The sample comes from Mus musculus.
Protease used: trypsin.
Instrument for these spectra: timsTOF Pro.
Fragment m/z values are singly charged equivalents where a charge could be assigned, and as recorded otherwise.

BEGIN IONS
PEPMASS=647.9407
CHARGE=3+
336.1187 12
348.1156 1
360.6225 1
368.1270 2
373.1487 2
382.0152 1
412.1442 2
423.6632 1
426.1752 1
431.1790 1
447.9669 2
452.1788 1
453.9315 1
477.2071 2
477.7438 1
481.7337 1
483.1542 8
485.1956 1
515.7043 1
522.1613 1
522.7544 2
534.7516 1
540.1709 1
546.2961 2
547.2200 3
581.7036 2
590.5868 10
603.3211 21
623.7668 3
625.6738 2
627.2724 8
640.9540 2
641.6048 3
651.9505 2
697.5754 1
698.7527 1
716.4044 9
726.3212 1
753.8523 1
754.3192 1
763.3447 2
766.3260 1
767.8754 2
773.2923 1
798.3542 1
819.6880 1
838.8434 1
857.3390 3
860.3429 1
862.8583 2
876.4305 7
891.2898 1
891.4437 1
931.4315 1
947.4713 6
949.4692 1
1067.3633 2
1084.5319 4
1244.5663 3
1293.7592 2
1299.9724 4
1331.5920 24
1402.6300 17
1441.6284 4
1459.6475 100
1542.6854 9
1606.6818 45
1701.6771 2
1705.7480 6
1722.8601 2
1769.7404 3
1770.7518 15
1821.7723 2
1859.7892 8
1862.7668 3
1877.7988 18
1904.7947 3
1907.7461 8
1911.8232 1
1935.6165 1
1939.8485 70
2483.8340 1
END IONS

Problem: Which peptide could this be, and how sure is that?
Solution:
1. GDYM(ox)GASC(cam)HAC(cam)IGGTNVR 0.99

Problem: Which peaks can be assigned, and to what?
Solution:
mz,ion
546.30,y5
603.32,y6
716.40,y7
876.43,y8
947.47,y9
1084.53,y10
1244.57,y11
1331.59,y12
1402.63,y13
1459.65,y14
1606.68,y15
1769.74,y16
590.59,y16+++
336.12,b3
483.15,b4
540.17,b5
698.75,b13++
1441.63,y14-H2O
1542.69,y15-CH4SO
1705.75,y16-CH4SO
522.16,b5-H2O
368.13,YM(ox)G internal